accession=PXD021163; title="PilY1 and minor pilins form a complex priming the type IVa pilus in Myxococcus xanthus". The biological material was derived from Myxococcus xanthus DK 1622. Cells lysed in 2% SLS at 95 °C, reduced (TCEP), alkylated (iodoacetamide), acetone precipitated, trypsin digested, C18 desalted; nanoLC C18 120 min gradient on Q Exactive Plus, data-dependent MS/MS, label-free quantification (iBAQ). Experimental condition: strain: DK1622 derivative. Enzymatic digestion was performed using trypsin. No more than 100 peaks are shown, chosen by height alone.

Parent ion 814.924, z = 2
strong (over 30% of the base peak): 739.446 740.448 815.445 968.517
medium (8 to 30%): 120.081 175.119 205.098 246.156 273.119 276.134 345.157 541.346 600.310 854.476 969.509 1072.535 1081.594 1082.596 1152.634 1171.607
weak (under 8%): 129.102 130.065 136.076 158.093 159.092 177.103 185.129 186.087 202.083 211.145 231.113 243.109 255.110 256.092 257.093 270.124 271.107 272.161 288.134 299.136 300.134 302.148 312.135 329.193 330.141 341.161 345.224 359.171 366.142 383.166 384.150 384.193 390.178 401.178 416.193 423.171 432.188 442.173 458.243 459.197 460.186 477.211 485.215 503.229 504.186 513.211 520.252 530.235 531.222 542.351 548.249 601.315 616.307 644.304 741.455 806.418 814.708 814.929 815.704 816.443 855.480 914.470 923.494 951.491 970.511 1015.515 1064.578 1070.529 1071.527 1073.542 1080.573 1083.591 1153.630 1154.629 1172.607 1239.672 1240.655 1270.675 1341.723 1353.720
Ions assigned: y1-NH3 (158.093), immonium W (159.092), y1 (175.119), b2-H2O (270.124), b2 (288.134), y3 (329.193), b3-H2O (341.161), b3 (359.171), b4 (458.243), y6 (600.310), y6 iso1 (601.315), y9 (914.470), y10 (1015.515), y11 (1072.535), y11 iso1 (1073.542), y12 (1171.607), y12 iso1 (1172.607), y13 (1270.675), y14 (1341.723)
Ranked matches:
1) WTAVVGTSQVPSSPGR [almost certain]
Modifications: none; Chemical formula: C71H113N21O23; Matched intensity: 16%; Cleavages seen: 9 of 15; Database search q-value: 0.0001; Source protein: Pilus biogenesis operon protein (MXAN_0362, Q1DFD7); Protein's organism: Myxococcus xanthus; Neutral mass: 1627.833 Da
Likely interfering peptide: FGANSAIDDPTPVVAR/2 at m/z 815.41, with b2 (205.098), y2 (246.156), b3 (276.134), y3 (345.224), b4 (390.178), b5 (477.211), y5 (541.346), b6 (548.249), y7 (739.446), y8 (854.476), y12 (1240.655)